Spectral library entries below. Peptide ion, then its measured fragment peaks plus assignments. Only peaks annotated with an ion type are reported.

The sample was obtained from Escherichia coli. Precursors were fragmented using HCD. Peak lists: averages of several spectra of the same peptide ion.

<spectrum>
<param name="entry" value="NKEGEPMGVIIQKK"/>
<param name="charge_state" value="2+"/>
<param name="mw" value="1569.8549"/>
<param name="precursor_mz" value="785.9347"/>
<productMz>129.102 147.113 226.119 243.145 270.181 275.207 354.178 372.186 385.254 403.266 498.276 516.353 540.238 558.253 629.438 777.417 942.439 1013.620 1014.612 1142.672 1168.605 1199.684 1296.668 1328.727</productMz>
<intensity>84 12 32 37 8 17 20 32 8 16 10 15 10 26 12 28 18 100 28 7 8 55 10 30</intensity>
<label>"y1-H2O" "y1" "b2-NH3" "b2" "internal GVI" "y2" "b3-H2O" "b3" "y3-H2O" "y3" "internal PMGVI" "y4" "b5-H2O" "b5" "y5" "precursor-NH3++" "b9" "y9" "y9 isotope" "y10" "b11" "y11" "b12" "y12"</label>
</spectrum>
ID confidence: 0.99

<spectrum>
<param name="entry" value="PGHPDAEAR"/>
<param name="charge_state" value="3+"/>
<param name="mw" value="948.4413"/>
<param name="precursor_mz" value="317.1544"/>
<productMz>70.065 84.045 88.040 102.055 110.072 112.087 146.574 158.093 167.094 175.119 185.092 195.088 213.088 229.130 246.157 252.614 264.147 292.141 329.662 330.168 375.197 446.233 561.265 658.318</productMz>
<intensity>100 9 3 5 78 4 5 7 9 23 5 22 8 3 22 14 3 15 12 3 5 17 19 12</intensity>
<label>"imm(P)" "imm(E-H2O)" "imm(D)" "imm(E)" "imm(H)" "imm(R-NH3)" "b3++" "y1-NH3" "internal GH-CO" "y1" "internal PD-CO" "internal GH" "internal PD" "y2-NH3" "y2" "b5++" "a3" "b3" "y6++" "y6++ isotope" "y3" "y4" "y5" "y6"</label>
</spectrum>
ID confidence: 0.99

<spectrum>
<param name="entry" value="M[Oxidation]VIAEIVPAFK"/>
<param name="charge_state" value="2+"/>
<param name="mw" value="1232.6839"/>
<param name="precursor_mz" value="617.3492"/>
<productMz>120.081 129.102 147.113 219.117 247.111 268.167 294.182 296.198 316.163 360.195 462.271 561.338 674.425 803.463 874.500 987.582</productMz>
<intensity>29 18 12 100 56 6 12 9 6 45 94 13 7 15 49 42</intensity>
<label>"imm(F)" "y1-H2O" "y1" "a2" "b2" "internal VPA" "y2" "b3-CH4SO" "internal PAF" "b3" "y4" "y5" "y6" "y7" "y8" "y9"</label>
</spectrum>
ID confidence: 0.99

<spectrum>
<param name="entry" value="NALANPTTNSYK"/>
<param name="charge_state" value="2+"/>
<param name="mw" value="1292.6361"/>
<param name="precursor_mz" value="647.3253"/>
<productMz>129.103 130.087 136.076 147.113 158.093 186.088 212.104 216.099 271.178 281.162 282.145 299.172 310.176 370.210 397.209 405.705 501.231 511.251 612.306 613.301 713.346 793.381 810.401 924.443 995.479 1108.560</productMz>
<intensity>14 5 13 9 83 94 4 9 12 20 25 98 17 12 13 15 8 16 16 5 17 16 100 39 47 15</intensity>
<label>"y1-H2O" "y1-NH3" "imm(Y)" "y1" "a2" "b2" "internal NP" "internal TN" "a3" "b3-H2O" "b3-NH3" "b3" "y2" "b4" "y3" "y7++" "internal PTTNS" "y4" "y5" "y5 isotope" "y6" "y7-NH3" "y7" "y8" "y9" "y10"</label>
</spectrum>
ID confidence: 0.99